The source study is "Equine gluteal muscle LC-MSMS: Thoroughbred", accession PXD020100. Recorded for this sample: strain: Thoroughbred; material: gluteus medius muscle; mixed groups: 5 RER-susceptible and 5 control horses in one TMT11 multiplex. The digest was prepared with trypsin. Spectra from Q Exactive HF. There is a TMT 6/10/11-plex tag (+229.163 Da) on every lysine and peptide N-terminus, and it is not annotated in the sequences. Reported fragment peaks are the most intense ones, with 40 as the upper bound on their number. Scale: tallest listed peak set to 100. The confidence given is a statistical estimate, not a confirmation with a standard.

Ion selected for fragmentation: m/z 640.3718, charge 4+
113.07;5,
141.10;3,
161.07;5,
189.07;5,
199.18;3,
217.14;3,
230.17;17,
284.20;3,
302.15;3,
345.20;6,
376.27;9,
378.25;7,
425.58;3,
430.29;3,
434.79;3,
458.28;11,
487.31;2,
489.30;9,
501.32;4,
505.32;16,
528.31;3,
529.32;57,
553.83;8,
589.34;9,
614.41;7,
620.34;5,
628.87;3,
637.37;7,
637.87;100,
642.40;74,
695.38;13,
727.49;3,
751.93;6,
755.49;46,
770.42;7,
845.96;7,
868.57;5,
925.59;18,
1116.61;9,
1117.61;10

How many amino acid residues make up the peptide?
The peptide is 17 residues long.

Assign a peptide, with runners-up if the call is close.
DLAILLGMLDPAEKDEK [0.99]

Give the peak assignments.
637.87 y7²⁺ | 642.40 b4 | 529.32 b3 | 755.49 b5 | 925.59 b7 | 230.17 tag ion | 505.32 y2 | 695.38 y8²⁺ | 458.28 b2 | 489.30 y4²⁺ | 589.34 y6²⁺ | 376.27 y1 | 553.83 y5²⁺ | 770.42 internal PAEKD | 845.96 y11²⁺ | 614.41 a4 | 345.20 b1 | 751.93 y9²⁺ | 868.57 b6 | 189.07 internal GM | 620.34 y3 | 161.07 internal GM-CO | 501.32 a3 | 425.58 y7³⁺ | 628.87 y7-H2O²⁺ | 430.29 a2 | 284.20 internal LLG | 302.15 internal LGM | 727.49 a5 | 487.31 y2-H2O

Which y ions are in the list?
y1, y2, y3, y4, y5, y6, y7, y8, y9 and y11.